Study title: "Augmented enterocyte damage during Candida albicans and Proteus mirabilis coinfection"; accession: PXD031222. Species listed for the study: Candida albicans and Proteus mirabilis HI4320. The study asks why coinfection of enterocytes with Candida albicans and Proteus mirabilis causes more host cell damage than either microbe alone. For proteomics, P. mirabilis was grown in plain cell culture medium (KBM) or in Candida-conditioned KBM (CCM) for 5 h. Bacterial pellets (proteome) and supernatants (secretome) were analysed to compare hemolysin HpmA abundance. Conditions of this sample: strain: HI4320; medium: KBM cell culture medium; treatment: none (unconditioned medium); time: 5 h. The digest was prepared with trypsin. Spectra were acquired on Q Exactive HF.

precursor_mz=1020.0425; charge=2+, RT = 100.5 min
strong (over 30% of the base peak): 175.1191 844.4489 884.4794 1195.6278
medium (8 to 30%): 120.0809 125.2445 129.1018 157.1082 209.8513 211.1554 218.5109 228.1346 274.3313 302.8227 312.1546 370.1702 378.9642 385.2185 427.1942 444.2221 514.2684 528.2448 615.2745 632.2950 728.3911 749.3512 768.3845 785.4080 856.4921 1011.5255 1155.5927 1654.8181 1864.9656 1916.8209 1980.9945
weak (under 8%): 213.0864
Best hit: RVEELTGVPVDIVSTGPDR
Posterior probability: 99%
Modified residues: none | Matched intensity: 76% | Cleavages seen: 9 of 18 | Protein's organism: Proteus mirabilis | Measured neutral mass: 2038.070 Da | Order not shown by the fragments: R1-E3, L5-T6, P9-D11, I12-V13, S14-T15, G16-D18
Peak assignments: y1-H2O = 157.1082, y1 = 175.1191, internal PD = 213.0864, internal PVD = 312.1546, y3-NH3 = 370.1702, b3 = 385.2185, y4-NH3 = 427.1942, y4 = 444.2221, b4 = 514.2684, y5-NH3 = 528.2448, y6-NH3 = 615.2745, y6 = 632.2950, b6 = 728.3911, b7-NH3 = 768.3845, b7 = 785.4080, y8 = 844.4489, b8 = 884.4794, precursor-NH3++ = 1011.5255, y11 = 1155.5927, b11 = 1195.6278, b18 = 1864.9656